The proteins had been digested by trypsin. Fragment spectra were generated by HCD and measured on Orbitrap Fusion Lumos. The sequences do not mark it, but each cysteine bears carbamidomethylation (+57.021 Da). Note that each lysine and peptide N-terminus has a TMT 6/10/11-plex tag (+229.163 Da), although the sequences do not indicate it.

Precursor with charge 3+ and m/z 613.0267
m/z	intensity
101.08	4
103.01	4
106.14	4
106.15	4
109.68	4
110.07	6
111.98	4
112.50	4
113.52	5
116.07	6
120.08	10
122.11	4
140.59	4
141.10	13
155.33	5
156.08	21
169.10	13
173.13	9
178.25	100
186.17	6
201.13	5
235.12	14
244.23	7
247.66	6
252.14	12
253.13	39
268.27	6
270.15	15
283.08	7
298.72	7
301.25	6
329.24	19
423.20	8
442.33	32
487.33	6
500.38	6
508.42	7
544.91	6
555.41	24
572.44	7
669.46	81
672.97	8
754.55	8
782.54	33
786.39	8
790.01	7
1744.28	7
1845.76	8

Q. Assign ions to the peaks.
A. imm H at 110.07, int. PA-CO at 141.10, y1 at 156.08, int. PA at 169.10, int. TV-CO at 173.13, int. TV at 201.13, y2-H2O at 235.12, int. PAT-H2O at 252.14, y2 at 253.13, int. PAT at 270.15, a1 at 301.25, b1 at 329.24, y4-CH4SO at 423.20, b2 at 442.33, b3 at 555.41, b4 at 669.46, a5 at 754.55, b5 at 782.54, y7 at 786.39

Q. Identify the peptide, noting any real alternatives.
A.
* VIINLPATVSLSM[Oxidation]PH | almost certain, 98%

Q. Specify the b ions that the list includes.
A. b1, b2, b3, b4 and b5.

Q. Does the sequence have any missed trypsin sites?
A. No site was missed.

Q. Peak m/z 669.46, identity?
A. Ion b4 is the peak at m/z 669.46: the first 4 residues (VIIN), charge 1+.